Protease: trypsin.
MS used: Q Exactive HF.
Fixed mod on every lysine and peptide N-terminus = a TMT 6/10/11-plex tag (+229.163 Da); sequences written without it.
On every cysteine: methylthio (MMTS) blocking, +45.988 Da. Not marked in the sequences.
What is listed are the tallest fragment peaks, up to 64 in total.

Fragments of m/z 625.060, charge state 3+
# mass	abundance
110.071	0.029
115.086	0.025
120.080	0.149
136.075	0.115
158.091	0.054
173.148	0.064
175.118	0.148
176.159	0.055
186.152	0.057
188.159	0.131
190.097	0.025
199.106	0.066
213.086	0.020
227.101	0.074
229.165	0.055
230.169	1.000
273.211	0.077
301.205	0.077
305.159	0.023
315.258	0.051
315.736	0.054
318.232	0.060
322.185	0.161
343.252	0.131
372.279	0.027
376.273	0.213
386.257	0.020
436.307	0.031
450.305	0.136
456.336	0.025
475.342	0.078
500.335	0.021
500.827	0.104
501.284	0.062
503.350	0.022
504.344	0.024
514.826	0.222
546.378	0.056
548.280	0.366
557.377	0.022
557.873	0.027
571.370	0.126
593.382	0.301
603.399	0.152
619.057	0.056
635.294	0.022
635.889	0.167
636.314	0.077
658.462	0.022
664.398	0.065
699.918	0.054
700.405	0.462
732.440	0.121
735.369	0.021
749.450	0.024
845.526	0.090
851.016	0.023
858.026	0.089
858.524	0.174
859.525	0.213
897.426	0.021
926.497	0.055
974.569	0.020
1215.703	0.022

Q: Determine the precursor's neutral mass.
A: Neutral mass: 1872.158 Da; formula: (m/z − 1.00728) × 3.

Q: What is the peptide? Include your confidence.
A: AKLQELEGAVK (confidence 99%)

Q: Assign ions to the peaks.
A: cleaved tag (230.169), b5^2+ (514.826), y1 (376.273), b7^2+ (635.889), y4 (603.399), b4^2+ (450.305), b6^2+ (571.370), y5 (732.440), y6 (845.526), y2 (475.342), b1 (301.205), a1 (273.211), b8^2+ (664.398), prec-18^3+ (619.057), y3 (546.378), b9^2+ (699.918), b10^2+ (749.450), b2 (658.462), y9 (1215.703), y7 (974.569)